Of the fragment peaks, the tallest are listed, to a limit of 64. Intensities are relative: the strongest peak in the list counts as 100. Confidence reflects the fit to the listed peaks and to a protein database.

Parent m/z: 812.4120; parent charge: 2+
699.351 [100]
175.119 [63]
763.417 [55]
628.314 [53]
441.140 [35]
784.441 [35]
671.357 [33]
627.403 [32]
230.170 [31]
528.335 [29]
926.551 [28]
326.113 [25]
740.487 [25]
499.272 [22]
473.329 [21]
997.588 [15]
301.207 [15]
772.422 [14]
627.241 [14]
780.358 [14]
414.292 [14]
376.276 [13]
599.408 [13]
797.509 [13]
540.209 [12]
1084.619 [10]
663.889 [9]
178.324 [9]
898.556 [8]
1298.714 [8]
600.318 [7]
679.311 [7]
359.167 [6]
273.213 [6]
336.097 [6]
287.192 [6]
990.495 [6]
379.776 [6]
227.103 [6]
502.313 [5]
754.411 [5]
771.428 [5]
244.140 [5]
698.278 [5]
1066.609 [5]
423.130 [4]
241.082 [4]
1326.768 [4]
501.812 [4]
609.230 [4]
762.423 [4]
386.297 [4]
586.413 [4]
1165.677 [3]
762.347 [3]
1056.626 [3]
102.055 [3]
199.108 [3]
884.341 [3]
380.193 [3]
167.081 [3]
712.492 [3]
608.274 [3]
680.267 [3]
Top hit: (+229.16)-AINVLGEASVDC(+47.98)R
Confidence: high
Precursor error: -2.6 ppm | Species: Mus musculus
Explained peaks:
m/z 175.12: y1+
m/z 441.14: y3+
m/z 627.40: b4+
m/z 230.17: whole tag
m/z 528.34: b3+
m/z 926.55: b7+
m/z 326.11: y2+
m/z 740.49: b5+
m/z 997.59: b8+
m/z 301.21: b1+
m/z 627.24: y5+
m/z 414.29: b2+
m/z 599.41: a4+
m/z 797.51: b6+
m/z 540.21: y4+
m/z 1084.62: b9+
m/z 898.56: a7+
m/z 1298.71: b11+
m/z 273.21: a1+
m/z 698.28: y6+
m/z 1066.61: b9-H2O+
m/z 423.13: y3-H2O+
m/z 609.23: y5-H2O+
m/z 386.30: a2+
m/z 1165.68: b10-H2O+
m/z 1056.63: a9+
m/z 102.06: imm. E
m/z 884.34: y8+
m/z 712.49: a5+
m/z 680.27: y6-H2O+

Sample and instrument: The sample under study is from Mus musculus. Sample details: strain: C57BL/6J; material: quadriceps muscle; extract: TiO2 phosphopeptide enrichment (acetyl-lysine flow-through); sex: male; mixed groups: young, aged, aged + Corylin, pooled reference. Protein digestion was performed with trypsin. Run on Orbitrap Fusion Lumos.